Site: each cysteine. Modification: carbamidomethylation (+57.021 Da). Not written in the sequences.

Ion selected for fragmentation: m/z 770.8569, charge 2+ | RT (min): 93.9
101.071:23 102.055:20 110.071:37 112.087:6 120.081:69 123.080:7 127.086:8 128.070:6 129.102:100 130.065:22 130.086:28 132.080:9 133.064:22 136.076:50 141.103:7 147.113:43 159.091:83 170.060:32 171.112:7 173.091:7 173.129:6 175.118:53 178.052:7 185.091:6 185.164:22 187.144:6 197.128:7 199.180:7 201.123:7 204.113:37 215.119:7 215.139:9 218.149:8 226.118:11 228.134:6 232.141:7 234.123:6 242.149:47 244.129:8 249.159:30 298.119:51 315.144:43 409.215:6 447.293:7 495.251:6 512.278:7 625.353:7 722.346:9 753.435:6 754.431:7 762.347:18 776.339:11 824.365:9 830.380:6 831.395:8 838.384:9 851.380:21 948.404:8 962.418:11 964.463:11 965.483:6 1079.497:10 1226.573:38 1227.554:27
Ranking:
1. WQFDIECDKTAK	0.99
Molecular formula: C68H101N17O22S; Error: -2.3 ppm; Taxon: Homo sapiens; Order not shown by the fragments: W1-Q2, C7-D8, K9-T10
Peaks accounted for: immonium Q at 101.071, immonium E at 102.055, immonium F at 120.081, y1-H2O at 129.102, y1-NH3 at 130.086, y1 at 147.113, immonium W at 159.091, y2-NH3 at 201.123, y2 at 218.149, b2-NH3 at 298.119, b2 at 315.144, y4 at 447.293, y6 at 722.346, p-NH3(2+) at 762.347, y7 at 851.380, y8 at 964.463, y9 at 1079.497, y10 at 1226.573

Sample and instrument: The biological material was derived from Homo sapiens. Recorded for this sample: strain: primary erythroid progenitor (CFU-E) cells; material: whole cell lysate; clinical group: healthy donor; treatment: unstimulated, growth factor deprived; method: label-free LC-MS/MS, Q Exactive. The protease here was trypsin. Fragmentation method: HCD.